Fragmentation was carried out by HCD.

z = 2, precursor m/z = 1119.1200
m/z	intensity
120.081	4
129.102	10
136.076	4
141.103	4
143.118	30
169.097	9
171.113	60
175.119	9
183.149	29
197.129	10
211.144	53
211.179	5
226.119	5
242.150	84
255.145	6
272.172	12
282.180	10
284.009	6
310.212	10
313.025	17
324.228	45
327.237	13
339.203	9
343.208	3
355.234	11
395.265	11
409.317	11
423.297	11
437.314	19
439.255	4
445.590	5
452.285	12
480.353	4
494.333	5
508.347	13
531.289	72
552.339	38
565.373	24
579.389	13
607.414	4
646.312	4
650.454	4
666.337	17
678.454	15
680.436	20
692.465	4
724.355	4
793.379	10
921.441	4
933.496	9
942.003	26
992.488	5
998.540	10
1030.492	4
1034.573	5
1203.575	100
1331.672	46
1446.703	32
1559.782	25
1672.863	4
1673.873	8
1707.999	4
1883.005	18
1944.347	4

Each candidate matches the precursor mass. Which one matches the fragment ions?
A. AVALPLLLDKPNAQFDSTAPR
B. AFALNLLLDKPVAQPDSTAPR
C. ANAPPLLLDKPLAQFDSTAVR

AVALPLLLDKPNAQFDSTAPR, labeled A. Ion matches (b and y): 23 for A, 5 for B and 1 for C.

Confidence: confident
Peak identities: imm. F = 120.081, int. AP-CO = 141.103, a(2) = 143.118, int. AP = 169.097, b(2) = 171.113, y(1) = 175.119, int. LP-CO = 183.149, int. LP = 211.144, b(3) = 242.150, y(2)-NH3 = 255.145, y(2) = 272.172, int. ALP = 282.180, int. LPL = 324.228, a(4) = 327.237, y(3) = 343.208, b(4) = 355.234, int. ALPL = 395.265, int. LPLL = 437.314, b(5) = 452.285, y(5) = 531.289, int. PLLLD = 552.339, b(6) = 565.373, y(6) = 646.312, y(12)++ = 666.337, b(7) = 678.454, int. PLLLDK = 680.436, y(7) = 793.379, y(8) = 921.441, y(17)-NH3++ = 933.496, y(17)++ = 942.003, y(9) = 992.488, y(18)++ = 998.540, y(11) = 1203.575, y(12) = 1331.672, y(13) = 1446.703, y(14) = 1559.782, y(15) = 1672.863, y(15) M+1 = 1673.873, y(17) = 1883.005